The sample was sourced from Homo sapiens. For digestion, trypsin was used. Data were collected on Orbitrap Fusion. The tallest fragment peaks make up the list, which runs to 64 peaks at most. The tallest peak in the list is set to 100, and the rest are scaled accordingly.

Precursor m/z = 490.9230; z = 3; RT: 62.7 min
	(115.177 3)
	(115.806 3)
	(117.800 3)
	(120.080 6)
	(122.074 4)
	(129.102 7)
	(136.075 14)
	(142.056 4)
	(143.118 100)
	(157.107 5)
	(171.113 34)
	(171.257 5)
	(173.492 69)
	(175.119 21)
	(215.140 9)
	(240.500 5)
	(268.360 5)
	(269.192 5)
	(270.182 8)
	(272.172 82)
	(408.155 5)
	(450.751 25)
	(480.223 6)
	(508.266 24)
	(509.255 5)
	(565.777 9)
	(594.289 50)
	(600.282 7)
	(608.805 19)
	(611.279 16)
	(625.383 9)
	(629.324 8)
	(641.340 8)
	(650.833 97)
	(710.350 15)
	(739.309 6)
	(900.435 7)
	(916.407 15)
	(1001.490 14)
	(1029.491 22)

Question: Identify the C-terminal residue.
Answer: The residue is arginine (R).

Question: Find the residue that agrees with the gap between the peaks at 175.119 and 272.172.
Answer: A difference of 97.053 is observed; it matches proline (P), residue mass 97.053.

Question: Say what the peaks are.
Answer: a2 at 143.118, y1-H2O at 157.107, b2 at 171.113, y1 at 175.119, int IT at 215.140, int VLG at 270.182, y2 at 272.172, y7^2 at 450.751, y8^2 at 508.266, y9^2 at 565.777, y10^2 at 594.289, y5-NH3 at 641.340, y11^2 at 650.833

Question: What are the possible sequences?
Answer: AVLGDDEITREPR [near certain]

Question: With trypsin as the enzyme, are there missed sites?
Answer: The enzyme failed to cut after R10, giving a count of 1.

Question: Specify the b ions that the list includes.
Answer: b2.